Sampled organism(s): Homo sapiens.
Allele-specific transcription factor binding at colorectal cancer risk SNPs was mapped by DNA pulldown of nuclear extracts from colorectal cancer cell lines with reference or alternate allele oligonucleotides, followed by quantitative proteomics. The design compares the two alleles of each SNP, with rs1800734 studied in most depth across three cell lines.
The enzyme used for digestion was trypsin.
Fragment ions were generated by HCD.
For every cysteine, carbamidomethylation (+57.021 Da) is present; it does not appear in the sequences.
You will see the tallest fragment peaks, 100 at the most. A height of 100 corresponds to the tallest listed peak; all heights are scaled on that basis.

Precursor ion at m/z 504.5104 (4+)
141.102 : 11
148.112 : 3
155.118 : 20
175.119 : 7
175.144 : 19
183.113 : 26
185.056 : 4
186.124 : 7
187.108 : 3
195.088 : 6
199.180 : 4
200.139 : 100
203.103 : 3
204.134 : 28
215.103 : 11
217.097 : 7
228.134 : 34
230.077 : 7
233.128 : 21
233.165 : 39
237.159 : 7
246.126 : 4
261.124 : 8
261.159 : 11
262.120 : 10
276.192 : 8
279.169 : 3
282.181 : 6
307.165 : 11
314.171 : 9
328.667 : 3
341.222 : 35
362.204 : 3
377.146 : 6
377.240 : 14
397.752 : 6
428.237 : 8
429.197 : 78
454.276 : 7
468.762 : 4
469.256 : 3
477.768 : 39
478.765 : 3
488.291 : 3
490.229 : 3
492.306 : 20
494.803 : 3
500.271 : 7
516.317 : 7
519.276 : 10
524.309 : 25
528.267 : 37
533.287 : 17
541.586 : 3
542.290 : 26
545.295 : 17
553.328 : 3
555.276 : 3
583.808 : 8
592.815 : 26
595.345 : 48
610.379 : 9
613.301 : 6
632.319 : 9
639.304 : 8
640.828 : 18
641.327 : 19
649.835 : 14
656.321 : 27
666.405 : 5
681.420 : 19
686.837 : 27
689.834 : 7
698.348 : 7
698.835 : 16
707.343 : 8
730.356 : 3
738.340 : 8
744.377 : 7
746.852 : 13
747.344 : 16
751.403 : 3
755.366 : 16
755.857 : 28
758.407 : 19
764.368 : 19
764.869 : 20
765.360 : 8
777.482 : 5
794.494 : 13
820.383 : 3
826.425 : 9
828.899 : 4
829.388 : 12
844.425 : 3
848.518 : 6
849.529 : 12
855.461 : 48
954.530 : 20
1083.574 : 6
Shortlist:
- NLLFNDNTECLARLHGK 0.99
Chemical formula: C86H139N27O27S
Monoisotopic mass: 2014.0054 Da
Precursor mass error: +3.5 ppm
Cleavages seen: 13 of 16
Source protein: Lactotransferrin (LTF, P02788)
Location: 659-675
Taxon: Homo sapiens
Measured neutral mass: 2014.012 Da
Residues whose order the peaks leave open: N1-L2, L14-H15, G16-K17
Peak annotations: y2-H2O+ at 186.12; y2-NH3+ at 187.11; internal HG at 195.09; a2+ at 200.14; y2+ at 204.13; b2+ at 228.13; internal ND at 230.08; internal LF-CO at 233.17; internal LF at 261.16; internal FN at 262.12; b3+ at 341.22; internal FND at 377.15; y7++ at 397.75; y4+ at 454.28; y8-NH3++ at 469.26; y8++ at 477.77; b4+ at 488.29; internal LFND at 490.23; y9-H2O++ at 533.29; y9++ at 542.29; y10-H2O++ at 583.81; y10++ at 592.82; y5+ at 610.38; y11-H2O++ at 640.83; y11-NH3++ at 641.33; y11++ at 649.84; y6+ at 681.42; y12-H2O++ at 698.35; y12-NH3++ at 698.84; y12++ at 707.34; y13-H2O++ at 755.37; y13-NH3++ at 755.86; y13++ at 764.37; y13++ iso1 at 764.87; y7-NH3+ at 777.48; y7+ at 794.49; y8+ at 954.53; y9+ at 1083.57